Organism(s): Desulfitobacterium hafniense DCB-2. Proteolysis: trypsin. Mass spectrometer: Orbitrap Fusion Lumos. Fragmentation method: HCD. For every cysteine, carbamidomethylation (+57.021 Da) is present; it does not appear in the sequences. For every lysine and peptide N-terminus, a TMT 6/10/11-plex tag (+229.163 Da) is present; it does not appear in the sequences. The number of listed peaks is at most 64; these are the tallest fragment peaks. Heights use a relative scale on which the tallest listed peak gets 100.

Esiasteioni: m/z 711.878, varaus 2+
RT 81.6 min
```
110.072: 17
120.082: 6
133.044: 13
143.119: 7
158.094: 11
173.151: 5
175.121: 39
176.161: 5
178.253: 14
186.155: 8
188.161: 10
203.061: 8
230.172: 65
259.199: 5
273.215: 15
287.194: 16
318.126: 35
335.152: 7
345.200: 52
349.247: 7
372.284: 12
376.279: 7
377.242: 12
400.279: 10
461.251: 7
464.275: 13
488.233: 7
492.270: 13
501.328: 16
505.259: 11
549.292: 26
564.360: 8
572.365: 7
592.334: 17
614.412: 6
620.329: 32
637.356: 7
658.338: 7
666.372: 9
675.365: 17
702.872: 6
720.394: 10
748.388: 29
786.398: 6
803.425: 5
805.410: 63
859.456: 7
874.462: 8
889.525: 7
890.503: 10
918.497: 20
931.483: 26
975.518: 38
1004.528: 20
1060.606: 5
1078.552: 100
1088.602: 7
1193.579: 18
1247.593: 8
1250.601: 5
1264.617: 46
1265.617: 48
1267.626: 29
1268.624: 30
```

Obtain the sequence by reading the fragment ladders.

The neutral mass calculated from the precursor m/z 711.878 and charge 2+ is 1421.741 Da.

The y ions, taken from the C-terminus, build up from water plus a proton (19.018):
y1 175.121: +156.103 = R
y2 335.152: +160.031 = C(+57.02)
y4 505.259: +170.107 = perhaps A + V, or G + L/I (order unknown)
y6 675.365: +170.106 = perhaps A + V, or G + L/I (order unknown)
y7 803.425: +128.060 = Q
y8 874.462: +71.037 = A
y9 931.483: +57.021 = G
y10 1078.552: +147.069 = F
Step from the last y ion to MH+: 344.20 = D with the terminal +229.16

The b ions, taken from the N-terminus, build up from a proton (1.007):
b1 345.200: +344.193 = D with the terminal +229.16
b2 492.270: +147.070 = F
b3 549.292: +57.022 = G
b4 620.329: +71.037 = A
b5 748.388: +128.059 = Q
b6 805.410: +57.022 = G
b7 918.497: +113.087 = L/I
b8 975.518: +57.021 = G
b9 1088.602: +113.084 = L/I
Step from the final b ion to the whole peptide (MH+ - H2O): 316.14 = perhaps C(+57.02) + R (order unknown)

It matches DFGAQGIGLCR, which is 1421.729 Da by calculation. Note that the steps do not separate L from I.

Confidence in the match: 99%
Identified fragments: imm(F) = 120.082 | imm(C(cam)) = 133.044 | y1-NH3 = 158.094 | y1 = 175.121 | tag ion = 230.172 | y2-NH3 = 318.126 | y2 = 335.152 | b1 = 345.200 | a2 = 464.275 | y4-NH3 = 488.233 | b2 = 492.270 | y4 = 505.259 | b3 = 549.292 | a4 = 592.334 | b4 = 620.329 | y6-NH3 = 658.338 | y6 = 675.365 | parent-H2O 2+ = 702.872 | a5 = 720.394 | b5 = 748.388 | y7-NH3 = 786.398 | y7 = 803.425 | b6 = 805.410 | y8 = 874.462 | a7 = 890.503 | b7 = 918.497 | y9 = 931.483 | b8 = 975.518 | a9 = 1060.606 | y10 = 1078.552 | b9 = 1088.602